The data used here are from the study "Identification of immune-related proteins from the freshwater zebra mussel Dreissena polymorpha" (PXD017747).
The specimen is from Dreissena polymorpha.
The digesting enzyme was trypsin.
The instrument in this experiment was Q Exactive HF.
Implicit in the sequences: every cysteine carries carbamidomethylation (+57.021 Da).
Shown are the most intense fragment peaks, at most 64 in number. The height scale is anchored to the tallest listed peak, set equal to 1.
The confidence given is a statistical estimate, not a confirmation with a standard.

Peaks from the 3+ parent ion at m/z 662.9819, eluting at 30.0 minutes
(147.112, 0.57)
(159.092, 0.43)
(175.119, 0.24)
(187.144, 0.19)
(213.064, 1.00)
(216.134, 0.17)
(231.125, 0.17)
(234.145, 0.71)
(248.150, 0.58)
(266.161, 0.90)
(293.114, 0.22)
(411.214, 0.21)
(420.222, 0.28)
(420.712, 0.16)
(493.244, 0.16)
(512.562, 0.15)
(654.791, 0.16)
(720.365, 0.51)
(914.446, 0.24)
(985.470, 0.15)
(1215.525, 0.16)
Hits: {"HKYETLDDAGHTQAWSK": 0.99}
Mods: none
Theoretical neutral mass: 1985.9232 Da
Intensity explained: 70%
Bonds covered: 8 of 16
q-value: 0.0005
Order not fixed by the main ion series: H1-K2, Y3-L6, G10-H11, T12-A14
Interpreted peaks:
(147.112, 0.57) (y1)
(159.092, 0.43) (imm. W)
(175.119, 0.24) (?)
(187.144, 0.19) (?)
(213.064, 1.00) (?)
(216.134, 0.17) (y2-18)
(231.125, 0.17) (?)
(234.145, 0.71) (y2)
(248.150, 0.58) (b2-18)
(266.161, 0.90) (b2)
(293.114, 0.22) (int YE)
(411.214, 0.21) (b3-18)
(420.222, 0.28) (y3)
(420.712, 0.16) (?)
(493.244, 0.16) (y9(2+))
(512.562, 0.15) (?)
(654.791, 0.16) (?)
(720.365, 0.51) (y6)
(914.446, 0.24) (y8)
(985.470, 0.15) (?)
(1215.525, 0.16) (y11)